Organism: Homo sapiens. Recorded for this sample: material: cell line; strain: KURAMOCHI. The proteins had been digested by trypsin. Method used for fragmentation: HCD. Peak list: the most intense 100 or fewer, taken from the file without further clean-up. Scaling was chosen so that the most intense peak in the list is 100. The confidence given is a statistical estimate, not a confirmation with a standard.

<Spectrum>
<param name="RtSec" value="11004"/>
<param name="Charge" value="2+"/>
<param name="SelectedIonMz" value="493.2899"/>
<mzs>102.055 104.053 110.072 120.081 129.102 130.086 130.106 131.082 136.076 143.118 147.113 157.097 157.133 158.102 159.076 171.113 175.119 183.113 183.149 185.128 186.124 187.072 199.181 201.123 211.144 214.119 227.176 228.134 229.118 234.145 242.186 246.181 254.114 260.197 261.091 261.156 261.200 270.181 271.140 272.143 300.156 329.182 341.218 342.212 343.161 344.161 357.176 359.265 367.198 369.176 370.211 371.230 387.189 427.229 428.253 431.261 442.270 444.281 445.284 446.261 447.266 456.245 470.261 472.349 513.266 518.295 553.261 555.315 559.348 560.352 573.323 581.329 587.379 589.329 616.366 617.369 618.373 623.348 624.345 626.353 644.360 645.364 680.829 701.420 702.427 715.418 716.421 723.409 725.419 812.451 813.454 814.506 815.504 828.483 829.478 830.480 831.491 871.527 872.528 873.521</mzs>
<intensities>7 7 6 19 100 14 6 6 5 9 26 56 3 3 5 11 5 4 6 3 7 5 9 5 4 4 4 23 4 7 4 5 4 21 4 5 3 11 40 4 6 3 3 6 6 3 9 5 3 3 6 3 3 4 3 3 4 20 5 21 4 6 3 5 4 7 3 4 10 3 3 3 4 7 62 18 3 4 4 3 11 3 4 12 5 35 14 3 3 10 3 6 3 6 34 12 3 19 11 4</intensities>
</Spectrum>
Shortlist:
* [+43.0058]-INVGIGEIK - high
Molecular formula: C43H76N12O14
Calculated monoisotopic mass: 984.5604 Da
Protein: Protein wntless homolog (WLS, Q5T9L3)
Organism: Homo sapiens
Precursor neutral mass: 984.565 Da
Order not shown by the fragments: G6-E7
Peak assignments:
- immonium E, 102.055
- a1+, 129.102
- y1-NH3+, 130.086
- a1+ M+1, 130.106
- GI-CO internal, 143.118
- y1+, 147.113
- b1+, 157.097
- b1+ M+1, 158.102
- GE-CO internal, 159.076
- GI internal, 171.113
- NV-CO internal, 186.124
- GE internal, 187.072
- NV internal, 214.119
- GIG internal, 228.134
- y2-H2O+, 242.186
- b2-NH3+, 254.114
- y2+, 260.197
- y2+ M+1, 261.200
- VGI internal, 270.181
- b2+, 271.140
- b2+ M+1, 272.143
- IGE internal, 300.156
- a3+, 342.212
- GIGE internal, 357.176
- b3+, 370.211
- y3-H2O+, 371.230
- b4+, 427.229
- y4-H2O+, 428.253
- y4+, 446.261
- y4+ M+1, 447.266
- y5+, 559.348
- y5+ M+1, 560.352
- y6+, 616.366
- y6+ M+1, 617.369
- y6+ M+2, 618.373
- y8-NH3+, 812.451
- y8-NH3+ M+1, 813.454
- y8+, 829.478
- y8+ M+1, 830.480